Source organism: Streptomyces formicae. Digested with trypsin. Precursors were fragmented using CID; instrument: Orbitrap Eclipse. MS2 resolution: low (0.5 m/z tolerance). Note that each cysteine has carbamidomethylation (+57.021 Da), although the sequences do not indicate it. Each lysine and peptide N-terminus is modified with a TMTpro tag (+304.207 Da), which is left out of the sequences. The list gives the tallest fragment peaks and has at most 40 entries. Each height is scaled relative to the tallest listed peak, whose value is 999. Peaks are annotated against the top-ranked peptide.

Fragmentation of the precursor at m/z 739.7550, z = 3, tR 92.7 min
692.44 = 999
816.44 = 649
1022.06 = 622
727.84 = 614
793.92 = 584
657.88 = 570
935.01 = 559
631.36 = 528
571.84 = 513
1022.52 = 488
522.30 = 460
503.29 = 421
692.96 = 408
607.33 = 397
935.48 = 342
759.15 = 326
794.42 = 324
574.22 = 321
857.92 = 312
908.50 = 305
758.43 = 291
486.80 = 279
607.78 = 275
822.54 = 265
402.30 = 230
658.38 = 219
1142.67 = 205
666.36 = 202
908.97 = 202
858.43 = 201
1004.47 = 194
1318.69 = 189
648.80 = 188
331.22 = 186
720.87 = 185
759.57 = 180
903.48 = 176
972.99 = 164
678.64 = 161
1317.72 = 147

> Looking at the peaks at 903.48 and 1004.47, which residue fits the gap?
The step is 100.99; threonine (T) has residue mass 101.05 and matches it.

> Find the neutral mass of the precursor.
2216.243 Da, the result of (m/z minus 1.00728) times 3.

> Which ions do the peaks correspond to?
331.22 (y3 +GVR), 402.30 (y4 +A), 503.29 (y5 +T), 574.22 (y6 +A), 631.36 (y7 +G), 816.44 (y10 +GGA), 903.48 (y11 +S), 1004.47 (y12 +T), 486.80 (b7++), 1142.67 (b9 +AV), 657.88 (b11++ +AT), 793.92 (b15++), 822.54 (b16++ +G), 857.92 (b17++ +A), 908.50 (b18++ +T), 972.99 (b20++ +AG), 1022.06 (b21++ +V), 648.80 (b11-H2O++), 692.44 (b12-H2O++), 720.87 (b13-H2O++), 935.01 (b19-H2O++)

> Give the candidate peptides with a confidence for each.
GLDLVLGAVATSGGAGATAGVR [99%]

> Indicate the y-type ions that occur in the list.
y3, y4, y5, y6, y7, y10, y11 and y12.

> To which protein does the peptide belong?
Puitative transferase (KY5_6934, A0A291QK49), residues 138 to 159.

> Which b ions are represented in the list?
b7, b9, b11, b15, b16, b17, b18, b20 and b21.

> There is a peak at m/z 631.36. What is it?
m/z 631.36: y7, the last 7 residues (GATAGVR), charge 1+.